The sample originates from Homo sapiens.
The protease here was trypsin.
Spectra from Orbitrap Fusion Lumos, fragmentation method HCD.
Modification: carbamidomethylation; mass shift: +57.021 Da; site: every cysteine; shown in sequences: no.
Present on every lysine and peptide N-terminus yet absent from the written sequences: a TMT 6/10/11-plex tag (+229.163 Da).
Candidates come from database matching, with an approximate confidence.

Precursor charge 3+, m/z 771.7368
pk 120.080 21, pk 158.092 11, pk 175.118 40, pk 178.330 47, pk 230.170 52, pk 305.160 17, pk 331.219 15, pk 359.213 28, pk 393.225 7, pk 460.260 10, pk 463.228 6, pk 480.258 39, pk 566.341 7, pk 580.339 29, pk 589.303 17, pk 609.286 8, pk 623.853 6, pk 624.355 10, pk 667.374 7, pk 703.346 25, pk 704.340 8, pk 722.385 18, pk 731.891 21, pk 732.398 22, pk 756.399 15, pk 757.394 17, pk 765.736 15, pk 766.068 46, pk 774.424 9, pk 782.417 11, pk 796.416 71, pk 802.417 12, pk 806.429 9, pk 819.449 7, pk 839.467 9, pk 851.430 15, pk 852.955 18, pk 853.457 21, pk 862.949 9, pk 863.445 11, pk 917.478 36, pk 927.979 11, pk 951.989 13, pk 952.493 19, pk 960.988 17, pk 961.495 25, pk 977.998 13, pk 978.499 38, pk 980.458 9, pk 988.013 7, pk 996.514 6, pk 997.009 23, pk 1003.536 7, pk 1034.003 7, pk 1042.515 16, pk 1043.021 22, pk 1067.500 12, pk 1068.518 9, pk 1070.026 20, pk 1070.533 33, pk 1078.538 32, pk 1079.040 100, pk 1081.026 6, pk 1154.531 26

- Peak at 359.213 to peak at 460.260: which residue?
  Difference 101.047, in line with threonine (T) (residue mass 101.048).

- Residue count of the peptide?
  Residues: 16.

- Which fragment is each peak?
  175.118 -> y1 | 393.225 -> y3 | 480.258 -> y4 | 722.385 -> y6 | 851.430 -> y7 | 980.458 -> y8 | 1067.500 -> y9 | 1154.531 -> y10 | 756.399 -> y11(2+) | 862.949 -> y13(2+) | 977.998 -> y15(2+) | 359.213 -> b1 | 460.260 -> b2 | 589.303 -> b3 | 703.346 -> b4 | 802.417 -> b5 | 580.339 -> b6(2+) | 623.853 -> b7(2+) | 667.374 -> b8(2+) | 731.891 -> b9(2+) | 796.416 -> b10(2+) | 852.955 -> b11(2+) | 917.478 -> b12(2+) | 960.988 -> b13(2+) | 996.514 -> b14(2+) | 158.092 -> y1-NH3 | 305.160 -> y2-NH3 | 463.228 -> y4-NH3 | 951.989 -> b13-H2O(2+) | 331.219 -> a1 | 774.424 -> a5 | 765.736 -> p-H2O(3+) | 766.068 -> p-NH3(3+) | 120.080 -> immonium F | 230.170 -> intact tag | 732.398 -> b9(2+)+i | 853.457 -> b11(2+)+i | 863.445 -> y13(2+)+i | 952.493 -> b13-H2O(2+)+i | 961.495 -> b13(2+)+i

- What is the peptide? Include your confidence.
  1) ETENVKSSEEIESAFR - confident, 99%